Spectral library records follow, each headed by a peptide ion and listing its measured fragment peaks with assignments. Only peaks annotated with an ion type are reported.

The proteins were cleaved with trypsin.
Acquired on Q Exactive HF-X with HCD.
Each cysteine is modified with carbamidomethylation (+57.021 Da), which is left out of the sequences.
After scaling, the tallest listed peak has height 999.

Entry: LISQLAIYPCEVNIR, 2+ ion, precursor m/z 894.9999
101.0724 38 Imm-Q
136.0774 45 Imm-Y
175.1213 69 y(1)
185.1308 33 internal LA
199.1832 215 a(2)
201.1252 26 internal IS
216.1008 181 internal SQ
227.1785 207 b(2)
242.1537 40 internal QL
298.2159 89 internal LAI
311.1760 69 internal ISQ-H2O
313.1898 38 internal QLA
314.2100 26 b(3)
329.1863 248 internal ISQ
400.2246 170 internal SQLA
402.2499 42 y(3)
414.2772 40 a(4)
424.2610 102 b(4)-H2O
442.2721 198 b(4)
444.2266 24 y(7)++
461.2823 26 internal LAIY
501.3226 58 y(4)
527.3642 57 a(5)
537.3464 22 b(5)-H2O
538.3317 34 b(5)-NH3
555.3574 103 b(5)
598.4010 38 a(6)
608.3842 92 b(6)-H2O
609.3728 55 b(6)-NH3
626.3953 207 b(6)
630.3589 21 y(5)
665.3651 50 y(11)-H2O++
739.4800 50 b(7)
790.3994 24 y(6)
870.4238 22 y(7)-NH3
887.4514 964 y(7)
1050.5167 999 y(8)
1163.6022 495 y(9)
1234.6396 614 y(10)
1347.7249 174 y(11)
1562.8298 62 y(13)
Reliability: confident

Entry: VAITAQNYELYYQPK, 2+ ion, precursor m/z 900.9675
101.0719 192 Imm-Q
129.1043 267 y(1)-H2O
130.0874 121 y(1)-NH3
136.0766 163 Imm-Y
143.1190 191 a(2)
147.1148 376 y(1)
171.1152 736 b(2)
226.1567 107 y(2)-H2O
244.1691 999 y(2)
284.2009 329 b(3)
286.1785 138 internal AIT
301.1527 142 internal TAQ
354.2183 224 y(3)-H2O
355.1998 171 y(3)-NH3
367.2351 193 b(4)-H2O
372.2304 237 y(3)
385.2504 212 b(4)
456.2836 121 b(5)
535.2980 315 y(4)
698.3641 393 y(5)
811.4542 253 y(6)
891.9548 587 prec-H2O++
940.4867 416 y(7)
1103.5582 393 y(8)
1217.5972 513 y(9)
1345.6622 495 y(10)
1416.6863 386 y(11)
1517.7493 403 y(12)
Reliability: fairly confident